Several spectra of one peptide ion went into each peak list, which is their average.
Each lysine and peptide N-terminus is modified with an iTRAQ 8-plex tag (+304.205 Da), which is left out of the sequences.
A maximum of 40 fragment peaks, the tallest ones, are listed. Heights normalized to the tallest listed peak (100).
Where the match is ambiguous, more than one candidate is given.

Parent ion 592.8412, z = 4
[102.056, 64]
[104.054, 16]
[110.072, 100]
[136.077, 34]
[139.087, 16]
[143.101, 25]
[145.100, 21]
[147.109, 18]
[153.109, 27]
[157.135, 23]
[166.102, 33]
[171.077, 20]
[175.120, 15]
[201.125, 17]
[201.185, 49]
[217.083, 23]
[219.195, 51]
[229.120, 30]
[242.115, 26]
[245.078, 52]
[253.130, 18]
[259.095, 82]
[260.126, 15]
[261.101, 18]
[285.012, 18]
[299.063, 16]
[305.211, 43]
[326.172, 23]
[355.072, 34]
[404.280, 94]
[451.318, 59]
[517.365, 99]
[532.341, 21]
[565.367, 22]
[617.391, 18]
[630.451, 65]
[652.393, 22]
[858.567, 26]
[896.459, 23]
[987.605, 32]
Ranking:
* VLLLDEITSALDESNK, very high
Chemical formula: C90[13C]14H178N24[15N]2O35
Explained intensity: 42%
Species: Escherichia coli
Peak assignments: 451.318 (y1) | 565.367 (y2) | 652.393 (y3) | 896.459 (y5) | 404.280 (b1) | 517.365 (b2) | 630.451 (b3) | 858.567 (b5) | 987.605 (b6) | 242.115 (internal TSA-H2O) | 260.126 (internal TSA) | 102.056 (E immonium) | 305.211 (cleaved tag)

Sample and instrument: The sample was prepared from Escherichia coli. Fragmentation = HCD.